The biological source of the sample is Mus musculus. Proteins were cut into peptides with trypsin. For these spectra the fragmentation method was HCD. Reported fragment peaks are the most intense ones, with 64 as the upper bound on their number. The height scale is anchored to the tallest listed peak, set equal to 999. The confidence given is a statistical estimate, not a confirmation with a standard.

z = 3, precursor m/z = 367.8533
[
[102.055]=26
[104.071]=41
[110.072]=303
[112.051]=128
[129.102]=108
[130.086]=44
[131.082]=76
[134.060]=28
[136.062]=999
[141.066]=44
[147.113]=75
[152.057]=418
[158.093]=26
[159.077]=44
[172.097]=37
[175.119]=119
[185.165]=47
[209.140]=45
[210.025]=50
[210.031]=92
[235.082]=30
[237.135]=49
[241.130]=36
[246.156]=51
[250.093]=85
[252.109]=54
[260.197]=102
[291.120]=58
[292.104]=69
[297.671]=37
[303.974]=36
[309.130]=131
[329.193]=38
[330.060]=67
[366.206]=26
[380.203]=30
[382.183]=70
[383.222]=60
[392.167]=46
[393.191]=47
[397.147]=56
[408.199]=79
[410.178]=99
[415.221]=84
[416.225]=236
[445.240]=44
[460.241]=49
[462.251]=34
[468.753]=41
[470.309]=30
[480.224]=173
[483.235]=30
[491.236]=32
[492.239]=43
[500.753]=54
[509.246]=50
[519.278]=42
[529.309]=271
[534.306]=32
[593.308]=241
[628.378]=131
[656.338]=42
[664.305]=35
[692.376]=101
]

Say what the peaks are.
[(110.072, "imm. H"), (131.082, "a2"), (141.066, "b2-H2O"), (158.093, "y1-NH3"), (159.077, "b2"), (175.119, "y1"), (246.156, "y2"), (309.130, "int. GNH"), (329.193, "y3-CH4SO"), (382.183, "a4"), (383.222, "y7-CH4SO²⁺"), (392.167, "b4-H2O"), (393.191, "y3"), (408.199, "int. GNHV"), (410.178, "b4"), (415.221, "y7²⁺"), (416.225, "y4-CH4SO"), (468.753, "y9-CH4SO²⁺"), (480.224, "y4"), (491.236, "b5-H2O"), (492.239, "y9-NH3²⁺"), (500.753, "y9²⁺"), (509.246, "b5"), (529.309, "y5-CH4SO"), (593.308, "y5"), (628.378, "y6-CH4SO"), (692.376, "y6")]

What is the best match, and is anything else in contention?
{"TGNHVLSM[Oxidation]AR": "secure"}